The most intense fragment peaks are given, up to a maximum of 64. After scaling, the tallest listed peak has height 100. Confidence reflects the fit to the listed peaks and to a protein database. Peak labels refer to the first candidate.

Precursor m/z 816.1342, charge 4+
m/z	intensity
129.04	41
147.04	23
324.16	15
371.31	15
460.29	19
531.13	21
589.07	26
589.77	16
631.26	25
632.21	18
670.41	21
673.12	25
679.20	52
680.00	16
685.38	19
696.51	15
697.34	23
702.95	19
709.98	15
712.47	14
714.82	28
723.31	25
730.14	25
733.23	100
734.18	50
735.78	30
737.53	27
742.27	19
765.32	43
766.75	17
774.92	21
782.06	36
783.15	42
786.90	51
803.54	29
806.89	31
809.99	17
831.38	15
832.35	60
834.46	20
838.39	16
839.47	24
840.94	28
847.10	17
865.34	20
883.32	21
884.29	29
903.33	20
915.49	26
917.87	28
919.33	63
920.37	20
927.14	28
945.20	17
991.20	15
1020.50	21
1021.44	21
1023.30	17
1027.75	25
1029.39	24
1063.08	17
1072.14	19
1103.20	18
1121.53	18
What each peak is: 147.04 = y1; 531.13 = y4; 733.23 = y6; 832.35 = y7; 919.33 = y8; 460.29 = y8²⁺; 1020.50 = y9; 945.20 = y27³⁺; 631.26 = b12²⁺; 783.15 = b15²⁺; 883.32 = b17²⁺; 927.14 = b18²⁺; 1027.75 = b20²⁺; 129.04 = y1-H2O; 917.87 = b18-H2O²⁺; 1121.53 = y10 or b22²⁺; 734.18 = y6 isotope; 920.37 = y8 isotope
Match: KVSNTASTTSHM[+15.9949]TTTNSSNSSTTSVTTQQQK - secure, 99%
Molecular formula: C127H217N41O57S
Theoretical neutral mass: 3260.5063 Da
Intensity explained: 37%
Cleavages seen: 12 of 30
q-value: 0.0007
From protein: CIN85 and CD2AP related, isoform J (cindr, A0A0B4KI34)
Measured neutral mass: 3260.508 Da

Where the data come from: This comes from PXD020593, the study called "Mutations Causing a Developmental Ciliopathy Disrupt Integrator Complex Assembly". The study's record names Drosophila melanogaster and Homo sapiens. Protease for the digest: trypsin. Tandem mass spectra were obtained on Orbitrap Fusion. Fragment m/z values are accurate only to about 0.5.